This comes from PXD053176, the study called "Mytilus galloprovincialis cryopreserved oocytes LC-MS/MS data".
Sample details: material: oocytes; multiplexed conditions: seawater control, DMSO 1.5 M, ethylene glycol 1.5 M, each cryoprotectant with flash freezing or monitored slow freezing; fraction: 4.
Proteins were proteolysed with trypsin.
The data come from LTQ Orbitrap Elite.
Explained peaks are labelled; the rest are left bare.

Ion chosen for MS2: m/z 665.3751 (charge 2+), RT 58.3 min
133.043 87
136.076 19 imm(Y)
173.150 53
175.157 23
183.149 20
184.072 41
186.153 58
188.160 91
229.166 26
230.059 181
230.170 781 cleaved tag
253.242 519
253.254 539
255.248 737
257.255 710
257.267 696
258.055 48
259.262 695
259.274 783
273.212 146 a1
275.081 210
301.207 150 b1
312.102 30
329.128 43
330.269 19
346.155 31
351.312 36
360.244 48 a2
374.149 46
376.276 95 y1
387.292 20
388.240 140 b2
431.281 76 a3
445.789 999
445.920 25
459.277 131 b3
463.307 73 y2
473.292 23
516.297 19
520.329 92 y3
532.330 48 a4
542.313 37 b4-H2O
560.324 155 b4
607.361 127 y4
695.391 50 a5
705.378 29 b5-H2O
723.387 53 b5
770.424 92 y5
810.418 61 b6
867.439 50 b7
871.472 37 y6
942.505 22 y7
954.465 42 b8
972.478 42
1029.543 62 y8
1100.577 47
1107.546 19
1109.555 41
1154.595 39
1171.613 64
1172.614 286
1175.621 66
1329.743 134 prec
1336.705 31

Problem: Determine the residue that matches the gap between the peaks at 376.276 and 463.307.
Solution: Observed 87.031, residue mass 87.032, matched to serine (S).

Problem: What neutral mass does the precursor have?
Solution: 1328.736 Da, the result of (m/z minus 1.00728) times 2.

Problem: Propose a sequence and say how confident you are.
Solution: (+229.16)-ASATYSGSK(+229.16) (99%)

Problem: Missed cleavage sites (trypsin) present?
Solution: No, none.

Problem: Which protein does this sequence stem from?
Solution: Vitellinogen open beta-sheet domain-containing protein (MGAL_10B011716, A0A8B6HL13), residues 2699 to 2707 (other genes whose proteins hold it: 2).